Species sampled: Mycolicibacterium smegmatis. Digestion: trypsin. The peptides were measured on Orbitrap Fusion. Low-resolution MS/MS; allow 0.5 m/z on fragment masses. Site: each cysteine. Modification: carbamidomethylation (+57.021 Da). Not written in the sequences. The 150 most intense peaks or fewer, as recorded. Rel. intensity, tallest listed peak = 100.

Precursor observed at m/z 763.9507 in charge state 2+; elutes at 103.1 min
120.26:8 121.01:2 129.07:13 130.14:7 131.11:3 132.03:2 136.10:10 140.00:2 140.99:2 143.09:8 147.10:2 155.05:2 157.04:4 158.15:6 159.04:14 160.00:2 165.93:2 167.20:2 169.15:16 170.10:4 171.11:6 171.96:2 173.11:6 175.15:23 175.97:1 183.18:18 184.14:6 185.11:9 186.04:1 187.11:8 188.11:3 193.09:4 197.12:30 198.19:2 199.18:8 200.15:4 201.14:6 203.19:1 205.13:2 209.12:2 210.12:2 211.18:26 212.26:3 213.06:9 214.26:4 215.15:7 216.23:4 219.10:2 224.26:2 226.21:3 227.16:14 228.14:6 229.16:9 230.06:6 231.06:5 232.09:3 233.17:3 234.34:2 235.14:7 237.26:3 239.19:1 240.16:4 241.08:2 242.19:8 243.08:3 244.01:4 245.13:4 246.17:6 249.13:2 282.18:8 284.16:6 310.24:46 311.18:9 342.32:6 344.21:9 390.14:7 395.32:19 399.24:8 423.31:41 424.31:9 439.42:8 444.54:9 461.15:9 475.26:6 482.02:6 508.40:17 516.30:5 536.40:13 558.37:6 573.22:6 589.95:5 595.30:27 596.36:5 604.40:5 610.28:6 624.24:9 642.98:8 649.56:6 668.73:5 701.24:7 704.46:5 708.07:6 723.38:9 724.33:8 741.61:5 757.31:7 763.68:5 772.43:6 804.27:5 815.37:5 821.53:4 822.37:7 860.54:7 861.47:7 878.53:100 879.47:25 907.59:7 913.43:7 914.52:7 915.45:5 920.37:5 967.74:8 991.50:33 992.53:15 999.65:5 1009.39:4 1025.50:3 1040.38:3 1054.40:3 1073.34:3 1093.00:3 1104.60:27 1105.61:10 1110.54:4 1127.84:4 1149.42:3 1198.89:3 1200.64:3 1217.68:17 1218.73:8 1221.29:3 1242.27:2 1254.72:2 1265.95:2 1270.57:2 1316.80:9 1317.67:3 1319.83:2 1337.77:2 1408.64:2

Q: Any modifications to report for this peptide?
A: No, there is none to report.

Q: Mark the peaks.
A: 175.15: y1, 595.30: y5, 878.53: y8, 991.50: y9, 1104.60: y10, 1217.68: y11, 1316.80: y12, 211.18: b2, 310.24: b3, 423.31: b4, 536.40: b5, 649.56: b6, 158.15: y1-NH3, 860.54: y8-H2O, 861.47: y8-NH3, 1200.64: y11-NH3, 193.09: b2-H2O, 914.52: b9-H2O, 183.18: a2, 282.18: a3, 395.32: a4, 508.40: a5, 424.31: b4 isotope, 596.36: y5 isotope, 879.47: y8 isotope, 915.45: b9-H2O isotope, 992.53: y9 isotope, 1105.61: y10 isotope, 1218.73: y11 isotope, 1317.67: y12 isotope

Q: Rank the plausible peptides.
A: LPVLLLPADTFATR [confident, 98%]

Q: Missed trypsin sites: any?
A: None were missed.

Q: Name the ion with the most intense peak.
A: m/z 878.53 is y8: the last 8 residues (PADTFATR), charge 1+.

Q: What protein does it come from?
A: acetolactate synthase (MSMEI_4545, I7GDW7), residues 134 to 147.